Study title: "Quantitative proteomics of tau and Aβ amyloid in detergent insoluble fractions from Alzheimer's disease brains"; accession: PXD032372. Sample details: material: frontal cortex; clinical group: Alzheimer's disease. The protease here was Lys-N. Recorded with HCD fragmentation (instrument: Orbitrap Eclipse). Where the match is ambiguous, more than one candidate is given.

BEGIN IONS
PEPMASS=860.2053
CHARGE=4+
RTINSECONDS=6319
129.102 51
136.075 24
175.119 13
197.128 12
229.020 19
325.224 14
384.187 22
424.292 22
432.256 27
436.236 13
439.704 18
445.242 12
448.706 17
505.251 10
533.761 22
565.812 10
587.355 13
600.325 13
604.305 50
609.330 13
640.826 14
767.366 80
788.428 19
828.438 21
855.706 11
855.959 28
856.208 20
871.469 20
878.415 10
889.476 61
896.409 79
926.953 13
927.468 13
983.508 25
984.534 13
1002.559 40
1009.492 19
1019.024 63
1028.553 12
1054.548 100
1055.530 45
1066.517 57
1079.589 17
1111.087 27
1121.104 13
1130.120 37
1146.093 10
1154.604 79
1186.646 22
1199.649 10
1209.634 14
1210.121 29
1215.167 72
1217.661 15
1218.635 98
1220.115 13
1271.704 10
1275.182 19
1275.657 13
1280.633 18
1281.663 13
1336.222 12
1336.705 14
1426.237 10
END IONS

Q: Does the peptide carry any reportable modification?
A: No, there is none to report.

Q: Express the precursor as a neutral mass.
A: First m/z − 1.00728, then × 4: 3436.792 Da.

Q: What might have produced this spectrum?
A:
1) KPVVYSNTIQSLAAIVRAMDTLGIEYGDKER (prob. 99%)

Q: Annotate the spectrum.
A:
175.119	y1 +R
432.256	y3 +KE
604.305	y5 +GD
767.366	y6 +Y
384.187	y6++
896.409	y7 +E
448.706	y7++
1009.492	y8 +I
505.251	y8++
1066.517	y9 +G
533.761	y9++
1280.633	y11 +TL
640.826	y11++
926.953	y16++
983.508	y17++ +I
1019.024	y18++ +A
1054.548	y19++ +A
1111.087	y20++ +L
1154.604	y21++ +S
1218.635	y22++ +Q
1275.182	y23++ +I
1426.237	y26++ +SNT
325.224	b3 +KPV
424.292	b4 +V
587.355	b5 +Y
788.428	b7 +SN
889.476	b8 +T
445.242	b8++
1002.559	b9 +I
565.812	b10++ +Q
1217.661	b11 +S
609.330	b11++
1079.589	b20++
1130.120	b21++ +T
1186.646	b22++ +L
1215.167	b23++ +G
1271.704	b24++ +I
1336.222	b25++ +E
439.704	y7-H2O++
1146.093	y21-NH3++
1209.634	y22-H2O++
1210.121	y22-NH3++
871.469	b8-H2O
436.236	b8-H2O++
1199.649	b11-H2O
600.325	b11-H2O++
1121.104	b21-H2O++
855.706	p-H2O++++
855.959	p-NH3++++
197.128	int PV
136.075	Y immonium
856.208	p-NH3++++ M+1

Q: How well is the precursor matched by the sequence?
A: Calculation gives m/z 860.2079, hence an error of -3.0 ppm.

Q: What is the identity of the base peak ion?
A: Peak m/z 1054.548 -> y19++: the last 19 residues (AAIVRAMDTLGIEYGDKER), charge 2+.

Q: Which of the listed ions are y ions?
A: y1, y3, y5, y6, y7, y8, y9, y11, y16, y17, y18, y19, y20, y21, y22, y23 and y26.